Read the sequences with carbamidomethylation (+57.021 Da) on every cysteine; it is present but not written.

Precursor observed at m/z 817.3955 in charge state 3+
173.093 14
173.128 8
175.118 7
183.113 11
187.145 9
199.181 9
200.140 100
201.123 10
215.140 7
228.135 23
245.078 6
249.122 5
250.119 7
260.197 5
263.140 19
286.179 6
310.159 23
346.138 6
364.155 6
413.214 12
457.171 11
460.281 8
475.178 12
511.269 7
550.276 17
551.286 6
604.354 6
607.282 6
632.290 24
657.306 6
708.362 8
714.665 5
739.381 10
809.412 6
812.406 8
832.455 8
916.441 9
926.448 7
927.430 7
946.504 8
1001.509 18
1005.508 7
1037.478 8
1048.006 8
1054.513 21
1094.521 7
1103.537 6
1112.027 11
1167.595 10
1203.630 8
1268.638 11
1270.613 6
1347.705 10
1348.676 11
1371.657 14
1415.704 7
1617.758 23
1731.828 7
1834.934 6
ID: NIEDFTISDFTIQNYVHHEK, probability 99%
Modified residues: none
Chemical formula: C110H160N28O36
Theoretical neutral mass: 2449.1550 Da
Mass error: +3.9 ppm
Explained intensity: 52%
Fragment ions: 200.140 -> a2 | 228.135 -> b2 | 1617.758 -> y13 | 1054.513 -> y8 | 263.140 -> int. YV | 550.276 -> y4 | 413.214 -> y3 | 183.113 -> int. IS-18 | 1112.027 -> y18^2 | 1268.638 -> y10 | 201.123 -> int. IS | 1167.595 -> y9 | 187.145 -> int. TI-28 | 916.441 -> y15^2 | 1037.478 -> y8-17 | 173.128 -> int. IS-28 | 708.362 -> y11^2 | 812.406 -> y6 | 1415.704 -> y11 | 926.448 -> y7 | 215.140 -> int. TI | 245.078 -> int. ED | 249.122 -> int. FT

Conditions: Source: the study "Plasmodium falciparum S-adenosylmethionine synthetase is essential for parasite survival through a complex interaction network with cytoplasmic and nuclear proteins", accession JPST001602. Sample conditions: organism: Plasmodium falciparum; strain: NF54; extract: streptavidin pull-down of biotinylated proteins; method: nanoLC-MS/MS Orbitrap Exploris 480 DDA positive mode. The protein sample was treated with trypsin for digestion. The peptide ions were fragmented by HCD.